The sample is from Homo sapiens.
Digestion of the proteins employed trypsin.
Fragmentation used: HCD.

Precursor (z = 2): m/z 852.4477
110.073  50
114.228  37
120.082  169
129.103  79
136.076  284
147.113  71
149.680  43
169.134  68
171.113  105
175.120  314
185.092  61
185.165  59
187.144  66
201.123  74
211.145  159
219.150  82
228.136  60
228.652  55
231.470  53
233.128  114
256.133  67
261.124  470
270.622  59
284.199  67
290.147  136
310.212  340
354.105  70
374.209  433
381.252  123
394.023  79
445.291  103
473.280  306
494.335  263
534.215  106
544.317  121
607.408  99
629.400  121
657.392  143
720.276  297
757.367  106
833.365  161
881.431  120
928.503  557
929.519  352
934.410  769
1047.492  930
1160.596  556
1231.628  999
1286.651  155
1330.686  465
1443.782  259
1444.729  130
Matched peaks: y1 +R at 175.120 | y2 +D at 290.147 | y4 +ED at 534.215 | y6 +AD at 720.276 | y7 +L at 833.365 | y8 +T at 934.410 | y9 +L at 1047.492 | y10 +L at 1160.596 | y11 +A at 1231.628 | y12 +V at 1330.686 | y13 +L at 1443.782 | b2 +YP at 261.124 | b3 +L at 374.209 | b4 +V at 473.280 | b5 +A at 544.317 | b6 +L at 657.392 | a2 at 233.128 | a6 at 629.400 | internal-VA at 171.113 | internal-PL at 211.145 | internal-LVA at 284.199 | internal-PLV at 310.212 | internal-PLVA at 381.252 | internal-PLVAL at 494.335 | imm. Y at 136.076
Proposed peptides:
* YPLVALLTLADEDDR (99%)
Formula: C76H122N18O26 | Precursor mass error: +1.8 ppm | Bond coverage: 11 of 14 | Measured neutral mass: 1702.881 Da | Order taken from the database: Y1-P2, A10-D11, E12-D13